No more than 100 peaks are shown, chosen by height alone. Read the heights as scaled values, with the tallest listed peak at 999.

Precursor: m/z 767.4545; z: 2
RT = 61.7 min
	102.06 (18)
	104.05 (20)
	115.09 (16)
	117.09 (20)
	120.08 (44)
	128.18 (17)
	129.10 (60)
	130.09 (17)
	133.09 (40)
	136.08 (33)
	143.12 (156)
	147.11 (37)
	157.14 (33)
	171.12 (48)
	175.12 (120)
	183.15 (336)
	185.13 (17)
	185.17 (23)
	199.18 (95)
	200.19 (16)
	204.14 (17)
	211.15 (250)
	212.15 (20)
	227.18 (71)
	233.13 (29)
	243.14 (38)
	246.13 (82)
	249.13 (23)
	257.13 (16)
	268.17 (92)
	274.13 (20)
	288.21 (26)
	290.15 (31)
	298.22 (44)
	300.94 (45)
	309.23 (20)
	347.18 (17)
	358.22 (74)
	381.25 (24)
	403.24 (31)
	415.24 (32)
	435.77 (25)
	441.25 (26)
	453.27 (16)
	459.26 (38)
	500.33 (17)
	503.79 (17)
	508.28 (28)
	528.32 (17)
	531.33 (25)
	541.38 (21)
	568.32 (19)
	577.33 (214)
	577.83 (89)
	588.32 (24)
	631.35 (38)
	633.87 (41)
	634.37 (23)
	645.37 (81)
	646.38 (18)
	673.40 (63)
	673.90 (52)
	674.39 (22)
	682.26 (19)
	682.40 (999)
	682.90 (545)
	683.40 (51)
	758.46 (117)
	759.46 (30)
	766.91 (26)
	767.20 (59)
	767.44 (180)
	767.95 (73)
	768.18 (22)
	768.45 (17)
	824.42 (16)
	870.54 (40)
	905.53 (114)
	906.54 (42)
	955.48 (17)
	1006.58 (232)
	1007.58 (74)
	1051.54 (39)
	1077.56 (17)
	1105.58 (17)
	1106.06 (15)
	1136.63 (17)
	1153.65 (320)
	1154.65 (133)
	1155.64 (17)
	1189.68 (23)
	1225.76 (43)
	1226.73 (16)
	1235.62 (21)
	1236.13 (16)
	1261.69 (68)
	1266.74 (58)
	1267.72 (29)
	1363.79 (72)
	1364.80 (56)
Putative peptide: GIPIFTFINKLDR (prob. 99%)
Modifications: none
Precursor mass error: +15.0 ppm
Explained intensity: 72%
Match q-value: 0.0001
Neutral mass: 1532.894 Da
Stretches of unproven order: G1-I2
Interpreted peaks: 682.40 (y11 2+); 682.90 (y11 2+ M+1); 183.15 (IP-CO internal); 1153.65 (y9); 211.15 (IP internal); 1006.58 (y8); 577.33 (y9 2+); 143.12 (a2); 1154.65 (y9 M+1); 175.12 (y1); 758.46 (y6); 905.53 (y7); 268.17 (b3); 577.83 (y9 2+ M+1); 645.37 (y5); 1007.58 (y8 M+1); 358.22 (PIF internal); 1363.79 (y11); 673.40 (y11-H2O 2+); 1266.74 (y10); 1364.80 (y11 M+1); 673.90 (y11-H2O 2+ M+1); 683.40 (y11 2+ M+2); 171.12 (b2); 120.08 (F immonium); 906.54 (y7 M+1); 633.87 (y10 2+); 459.26 (PIFT internal); 403.24 (y3); 290.15 (y2); 759.46 (y6 M+1); 531.33 (y4); 381.25 (b4); 634.37 (y10 2+ M+1); 249.13 (FT internal); 674.39 (y11-H2O 2+ M+2); 212.15 (IP internal M+1); 568.32 (y9-H2O 2+); 646.38 (y5 M+1); 1136.63 (y9-NH3); 500.33 (a5); 528.32 (b5); 503.79 (y8 2+); 453.27 (y7 2+)

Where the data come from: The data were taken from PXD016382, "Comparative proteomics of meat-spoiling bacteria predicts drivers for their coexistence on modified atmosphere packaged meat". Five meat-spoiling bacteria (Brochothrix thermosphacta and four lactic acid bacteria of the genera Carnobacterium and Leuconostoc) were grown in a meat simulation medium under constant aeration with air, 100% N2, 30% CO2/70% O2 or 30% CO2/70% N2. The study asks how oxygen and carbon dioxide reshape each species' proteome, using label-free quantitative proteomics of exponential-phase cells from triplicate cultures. Sample details: material: bacterial cells; medium: meat simulation medium; time: exponential growth phase. Proteins were subjected to digestion with trypsin. Fragmentation by HCD; spectra measured on Q Exactive HF-X.